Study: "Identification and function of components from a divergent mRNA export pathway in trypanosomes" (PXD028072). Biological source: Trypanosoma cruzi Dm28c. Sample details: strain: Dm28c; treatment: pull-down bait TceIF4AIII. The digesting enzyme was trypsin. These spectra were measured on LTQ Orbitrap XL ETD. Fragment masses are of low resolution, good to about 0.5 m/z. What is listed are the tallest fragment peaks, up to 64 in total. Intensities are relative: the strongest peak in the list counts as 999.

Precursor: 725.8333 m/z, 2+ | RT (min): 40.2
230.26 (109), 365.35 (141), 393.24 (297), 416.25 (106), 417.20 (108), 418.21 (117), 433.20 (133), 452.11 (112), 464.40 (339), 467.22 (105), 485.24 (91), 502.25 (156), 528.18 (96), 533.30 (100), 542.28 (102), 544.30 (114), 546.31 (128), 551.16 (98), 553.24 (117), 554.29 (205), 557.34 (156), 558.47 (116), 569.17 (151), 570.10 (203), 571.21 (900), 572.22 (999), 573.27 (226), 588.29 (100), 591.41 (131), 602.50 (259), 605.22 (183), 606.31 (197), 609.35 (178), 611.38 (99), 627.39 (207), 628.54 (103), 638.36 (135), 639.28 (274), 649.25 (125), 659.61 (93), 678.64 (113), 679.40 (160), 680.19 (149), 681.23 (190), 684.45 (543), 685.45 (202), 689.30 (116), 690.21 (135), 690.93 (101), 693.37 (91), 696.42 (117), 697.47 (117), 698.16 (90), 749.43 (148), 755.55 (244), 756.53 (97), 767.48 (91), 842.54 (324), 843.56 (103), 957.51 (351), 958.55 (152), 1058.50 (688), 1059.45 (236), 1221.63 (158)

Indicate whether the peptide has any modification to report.
No, none.

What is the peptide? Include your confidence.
{"TGAYTDSAGYAFAR": "confident, 99%"}

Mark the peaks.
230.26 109 b3
365.35 141 none
393.24 297 y3 or b4
416.25 106 none
417.20 108 none
418.21 117 none
433.20 133 none
452.11 112 none
464.40 339 y4
467.22 105 none
485.24 91 none
502.25 156 none
528.18 96 none
533.30 100 none
542.28 102 none
544.30 114 none
546.31 128 none
551.16 98 none
553.24 117 none
554.29 205 none
557.34 156 none
558.47 116 none
569.17 151 none
570.10 203 none
571.21 900 none
572.22 999 none
573.27 226 none
588.29 100 none
591.41 131 none
602.50 259 none
605.22 183 none
606.31 197 none
609.35 178 b6
611.38 99 y11²⁺
627.39 207 y5
628.54 103 y5 M+1
638.36 135 none
639.28 274 none
649.25 125 none
659.61 93 none
678.64 113 none
679.40 160 none
680.19 149 none
681.23 190 none
684.45 543 y6
685.45 202 y6 M+1
689.30 116 none
690.21 135 none
690.93 101 none
693.37 91 none
696.42 117 b7
697.47 117 none
698.16 90 none
749.43 148 b8-H2O
755.55 244 y7
756.53 97 y7 M+1
767.48 91 b8
842.54 324 y8
843.56 103 y8 M+1
957.51 351 y9
958.55 152 y9 M+1
1058.50 688 y10 or b11
1059.45 236 none
1221.63 158 y11

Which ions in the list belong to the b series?
b3, b6, b7 and b8.

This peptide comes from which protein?
Alanine aminotransferase (TCDM_05026, V5BJS7), residues 117 to 130.

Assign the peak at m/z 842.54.
m/z: 842.54 | Ion: y8 | Description: the last 8 residues (SAGYAFAR), charge 1+